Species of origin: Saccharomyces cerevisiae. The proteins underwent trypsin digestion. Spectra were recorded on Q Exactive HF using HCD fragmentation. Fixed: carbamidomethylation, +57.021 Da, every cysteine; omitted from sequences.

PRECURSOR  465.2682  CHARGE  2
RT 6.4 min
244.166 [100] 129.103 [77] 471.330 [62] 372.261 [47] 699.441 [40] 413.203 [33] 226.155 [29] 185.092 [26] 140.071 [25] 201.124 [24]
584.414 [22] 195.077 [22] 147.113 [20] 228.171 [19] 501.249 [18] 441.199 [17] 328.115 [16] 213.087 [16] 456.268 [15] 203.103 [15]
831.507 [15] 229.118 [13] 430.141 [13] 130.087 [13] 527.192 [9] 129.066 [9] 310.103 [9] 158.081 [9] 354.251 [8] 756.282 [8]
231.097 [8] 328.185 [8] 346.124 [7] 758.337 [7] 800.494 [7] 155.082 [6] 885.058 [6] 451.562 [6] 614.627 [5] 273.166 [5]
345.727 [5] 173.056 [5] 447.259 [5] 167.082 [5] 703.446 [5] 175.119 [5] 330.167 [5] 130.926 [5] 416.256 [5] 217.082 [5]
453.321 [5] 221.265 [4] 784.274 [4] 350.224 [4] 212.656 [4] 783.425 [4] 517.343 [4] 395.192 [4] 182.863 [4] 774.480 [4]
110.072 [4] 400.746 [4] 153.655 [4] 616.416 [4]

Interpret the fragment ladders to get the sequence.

Precursor m/z = 465.2682, charge = 2+, neutral mass = 928.522 Da.

y series, C-terminal end first, starting from the mass of water plus a proton (19.018):
y1 147.113: +128.095 = K
y2 244.166: +97.053 = P
y3 372.261: +128.095 = K
y4 471.330: +99.069 = V
y5 584.414: +113.084 = L/I
y6 699.441: +115.027 = D
y7 800.494: +101.053 = T
Final y -> MH+: 129.04 = E

b series, read from the N-terminus, beginning at a proton (1.007):
b2 231.097: +230.090 = perhaps E + T, or M + V (order unknown)
b3 346.124: +115.027 = D
b(n) 783.425: +437.301 = a gap, left open
The gap from the last b ion to the whole peptide (MH+, less water) is 128.09, which corresponds to K

The sequence assigned to this spectrum is ETDIVKPK, and its computed mass is 928.523 Da. The steps do not tell L from I, so the letters chosen there are not shown by the ladders.

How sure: almost certain
Fragment matches: y1 147.113; y2 244.166; y3 372.261; y4 471.330; y5 584.414; y6 699.441; y6 2+ 350.224; y7 800.494; y7 2+ 400.746; b2 231.097; b3 346.124; b7 783.425; y1-H2O 129.103; y1-NH3 130.087; y2-H2O 226.155; y3-H2O 354.251; y4-H2O 453.321; b2-H2O 213.087; b3-H2O 328.115; b4-H2O 441.199; a2 203.103; p-H2O 2+ 456.268; int DI-CO 201.124; int TD 217.082; int VK 228.171; int DI 229.118; int DIV 328.185; int TDI 330.167